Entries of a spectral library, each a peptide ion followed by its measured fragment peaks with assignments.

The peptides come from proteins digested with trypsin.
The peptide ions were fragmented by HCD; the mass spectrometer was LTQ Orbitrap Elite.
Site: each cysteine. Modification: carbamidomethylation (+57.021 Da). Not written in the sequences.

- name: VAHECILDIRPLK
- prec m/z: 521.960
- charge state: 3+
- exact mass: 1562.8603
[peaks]
120.081 -> 0.22
129.103 -> 0.49 y1-H2O
130.087 -> 0.38 y1-NH3
136.077 -> 0.16
143.118 -> 0.21 a2
147.113 -> 0.35 y1
149.046 -> 0.35
150.047 -> 0.17
175.119 -> 0.19
199.181 -> 0.17
223.066 -> 0.16
243.895 -> 0.18
261.906 -> 0.25
283.049 -> 0.34
299.064 -> 0.33
300.062 -> 0.78
301.060 -> 0.73
308.170 -> 0.21 b3
313.721 -> 1.00 y5^2
341.671 -> 0.31
346.974 -> 0.21
355.893 -> 0.18
400.986 -> 0.26
417.037 -> 0.23
418.035 -> 0.55
418.996 -> 0.33
452.336 -> 0.17
465.260 -> 0.45 y11^3
480.332 -> 0.20 IRPL internal
489.058 -> 0.35
498.335 -> 0.18
499.783 -> 0.15
597.243 -> 0.39 b5
626.438 -> 0.45 y5
633.345 -> 0.18
710.327 -> 0.26 b6
741.461 -> 0.71 y6
768.340 -> 0.17
854.547 -> 0.33 y7
938.447 -> 0.19 b8
Assignment confidence: firm, 99%

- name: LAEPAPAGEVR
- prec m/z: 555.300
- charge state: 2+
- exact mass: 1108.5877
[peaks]
129.103 -> 0.21
141.103 -> 0.09
157.134 -> 0.18 a2
169.097 -> 0.18
175.119 -> 0.33 y1
185.129 -> 0.31 b2
209.054 -> 0.10
230.127 -> 0.11
246.132 -> 0.21
247.110 -> 0.12
249.963 -> 0.10
262.151 -> 1.00
309.155 -> 0.13
314.674 -> 0.33 y6^2
322.083 -> 0.12
324.077 -> 0.11
350.079 -> 0.13
377.179 -> 0.25
398.718 -> 0.16 y8^2
401.186 -> 0.31
411.165 -> 0.15
411.667 -> 0.16
439.672 -> 0.14
458.208 -> 0.10
461.854 -> 0.10
468.176 -> 0.15
482.685 -> 0.26
483.186 -> 0.31
490.266 -> 0.14
502.695 -> 0.11
503.204 -> 0.09
539.733 -> 0.09
545.732 -> 0.12
574.764 -> 0.10
628.342 -> 0.43 y6
699.385 -> 0.10 y7
759.410 -> 0.24
777.339 -> 0.11
796.432 -> 0.77 y8
925.480 -> 0.10 y9
Assignment confidence: firm, 99%